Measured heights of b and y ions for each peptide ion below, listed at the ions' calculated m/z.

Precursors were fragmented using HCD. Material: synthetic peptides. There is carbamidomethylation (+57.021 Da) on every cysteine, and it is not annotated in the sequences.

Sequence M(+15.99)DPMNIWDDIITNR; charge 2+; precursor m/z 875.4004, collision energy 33
• 1487.731:0.16 y12
• 1259.638:0.34 y10
• 1145.595:0.34 y9
• 1032.511:1.00 y8
• 846.432:0.42 y7
• 731.405:0.39 y6
• 616.378:0.46 y5
• 503.294:0.35 y4
• 390.210:0.47 y3
• 289.162:0.22 y2
• 263.070:0.36 b2
• 175.119:0.95 y1

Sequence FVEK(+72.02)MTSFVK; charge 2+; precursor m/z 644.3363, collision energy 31
• 1140.597:0.11 y9
• 1041.529:1.00 y8
• 912.486:0.48 y7
• 895.423:0.08 b7
• 808.391:0.01 b6
• 712.370:0.51 y6
• 707.343:0.01 b5
• 581.329:0.38 y5
• 576.303:0.06 b4
• 570.802:0.02 y9++
• 521.268:0.03 y8++
• 480.282:0.27 y4
• 456.747:0.06 y7++
• 393.250:0.11 y3
• 376.187:0.13 b3
• 291.168:0.01 y5++
• 247.144:0.60 b2
• 246.181:0.16 y2
• 147.113:0.51 y1

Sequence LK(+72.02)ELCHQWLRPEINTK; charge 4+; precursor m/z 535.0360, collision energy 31
• 1156.647:0.04 y9
• 996.012:0.02 b15++
• 857.484:0.05 y7
• 847.943:0.51 y13++
• 718.877:0.02 b10++
• 716.365:0.13 b5
• 711.386:0.12 y11++
• 701.383:0.07 y6
• 675.351:0.05 y15+++
• 642.857:0.28 y10++
• 640.826:0.01 b9++
• 604.330:0.07 y5
• 578.827:0.33 y9++
• 556.334:0.06 b4
• 485.788:0.12 y8++
• 443.250:0.18 b3
• 429.246:0.46 y7++
• 362.203:0.04 y3
• 358.686:0.26 b5++
• 351.195:0.04 y6++
• 314.207:0.23 b2
• 248.160:0.32 y2
• 147.113:1.00 y1

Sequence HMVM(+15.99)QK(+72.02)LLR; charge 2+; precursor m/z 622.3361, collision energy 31
• 1106.606:0.14 y8
• 1069.553:0.01 b8
• 975.566:0.41 y7
• 956.469:0.03 b7
• 876.497:0.11 y6
• 729.462:0.12 y5
• 601.403:0.06 y4
• 515.211:0.04 b4
• 488.286:0.01 y7++
• 438.752:0.03 y6++
• 422.196:0.03 b6++
• 401.287:0.05 y3
• 368.175:0.14 b3
• 288.203:0.11 y2
• 269.107:1.00 b2
• 258.109:0.04 b4++
• 175.119:0.41 y1

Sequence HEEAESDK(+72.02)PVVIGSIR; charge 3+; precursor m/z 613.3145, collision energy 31
• 1293.596:0.02 b11
• 1194.527:0.08 b10
• 1040.646:0.02 y9
• 998.406:0.43 b8
• 840.530:1.00 y8
• 798.290:0.15 b7
• 743.477:0.17 y7
• 686.378:0.01 y12++
• 683.263:0.05 b6
• 647.302:0.02 b11++
• 644.409:0.55 y6
• 597.767:0.05 b10++
• 596.231:0.26 b5
• 548.233:0.10 b9++
• 545.341:0.80 y5
• 499.707:0.02 b8++
• 467.188:0.10 b4
• 432.257:0.51 y4
• 420.769:0.28 y8++
• 396.151:0.03 b3
• 375.235:0.08 y3
• 372.242:0.02 y7++
• 288.203:0.06 y2
• 267.109:0.16 b2
• 175.119:0.36 y1

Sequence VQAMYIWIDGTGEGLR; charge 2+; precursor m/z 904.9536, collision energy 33
• 632.336:0.13 y6
• 531.289:0.08 y5
• 345.224:1.00 y3
• 288.203:0.06 y2
• 228.134:0.60 b2
• 175.119:0.29 y1

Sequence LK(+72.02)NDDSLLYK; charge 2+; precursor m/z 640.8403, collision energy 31
• 1167.589:0.01 y9
• 1134.568:0.06 b9
• 971.504:0.19 b8
• 967.473:0.02 y8
• 858.420:0.34 b7
• 658.304:0.20 b5
• 623.376:0.62 y5
• 567.787:0.01 b9++
• 486.256:0.02 b8++
• 484.240:0.02 y8++
• 429.714:0.11 b7++
• 428.250:0.01 b3
• 423.260:0.25 y3
• 373.172:0.04 b6++
• 314.207:0.12 b2
• 312.192:0.01 y5++
• 310.176:0.57 y2
• 147.113:1.00 y1

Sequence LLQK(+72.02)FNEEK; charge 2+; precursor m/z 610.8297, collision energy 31
• 1107.568:0.21 y8
• 994.484:1.00 y7
• 866.425:0.82 y6
• 816.461:0.01 b6
• 666.309:0.67 y5
• 555.350:0.03 b4
• 554.288:0.13 y8++
• 519.241:0.35 y4
• 497.746:0.16 y7++
• 433.716:0.02 y6++
• 408.734:0.02 b6++
• 405.198:0.23 y3
• 355.234:0.16 b3
• 333.658:0.01 y5++
• 276.155:0.34 y2
• 227.175:0.50 b2
• 147.113:0.39 y1

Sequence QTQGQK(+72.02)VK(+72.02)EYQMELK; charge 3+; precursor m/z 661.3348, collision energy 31
• 1462.717:0.03 b11
• 1239.629:0.06 y9
• 1171.595:0.03 b9
• 1140.561:0.99 y8
• 1042.553:0.09 b8
• 940.444:1.00 y7
• 918.446:0.08 b14++
• 842.437:0.27 b7
• 811.402:0.70 y6
• 743.368:0.34 b6
• 720.376:0.11 y10++
• 648.339:0.25 y5
• 570.784:0.13 y8++
• 520.280:0.28 y4
• 415.194:0.28 b4
• 389.239:0.31 y3
• 372.188:0.39 b6++
• 358.172:0.16 b3
• 260.197:0.52 y2
• 230.114:0.29 b2
• 147.113:0.89 y1